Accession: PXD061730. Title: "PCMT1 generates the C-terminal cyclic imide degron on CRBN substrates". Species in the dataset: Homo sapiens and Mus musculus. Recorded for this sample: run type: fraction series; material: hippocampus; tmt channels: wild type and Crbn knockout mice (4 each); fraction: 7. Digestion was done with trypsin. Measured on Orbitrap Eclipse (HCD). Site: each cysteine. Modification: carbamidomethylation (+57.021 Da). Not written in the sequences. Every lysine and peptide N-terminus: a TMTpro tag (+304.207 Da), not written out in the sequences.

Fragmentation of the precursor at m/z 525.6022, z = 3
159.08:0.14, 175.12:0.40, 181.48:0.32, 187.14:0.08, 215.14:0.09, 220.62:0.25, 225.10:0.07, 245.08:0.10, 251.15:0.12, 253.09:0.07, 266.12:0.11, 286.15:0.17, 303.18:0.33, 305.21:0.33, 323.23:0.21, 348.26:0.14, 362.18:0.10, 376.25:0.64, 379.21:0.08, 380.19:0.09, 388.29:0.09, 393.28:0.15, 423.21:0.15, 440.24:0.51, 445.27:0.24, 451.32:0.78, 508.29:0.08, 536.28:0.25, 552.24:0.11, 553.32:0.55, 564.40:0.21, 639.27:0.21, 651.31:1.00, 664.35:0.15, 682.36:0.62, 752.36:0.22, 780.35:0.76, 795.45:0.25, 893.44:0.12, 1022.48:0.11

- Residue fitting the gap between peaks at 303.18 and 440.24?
  The spacing comes out at 137.06. That corresponds to histidine (H), residue mass 137.06.

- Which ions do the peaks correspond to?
  175.12  y1
220.62  y3++
245.08  internal DE
251.15  internal LH
266.12  internal HQ
286.15  y2-NH3
303.18  y2
305.21  whole tag
348.26  a1
362.18  internal ELH-H2O
376.25  b1
379.21  internal LHQ
380.19  internal ELH
423.21  y3-NH3
440.24  y3
508.29  a2
536.28  b2
553.32  y4
651.31  b3
664.35  y5-H2O
682.36  y5
752.36  a4
780.35  b4
795.45  y6
893.44  b5
1022.48  b6

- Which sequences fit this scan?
    ACDELELHQR | very strong

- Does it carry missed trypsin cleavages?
  No, none.

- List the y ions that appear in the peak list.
  y1, y2, y3, y4, y5 and y6.

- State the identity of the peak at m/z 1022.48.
  The ion observed at m/z 1022.48 is b6. It represents the first 6 residues (ACDELE), charge 1+.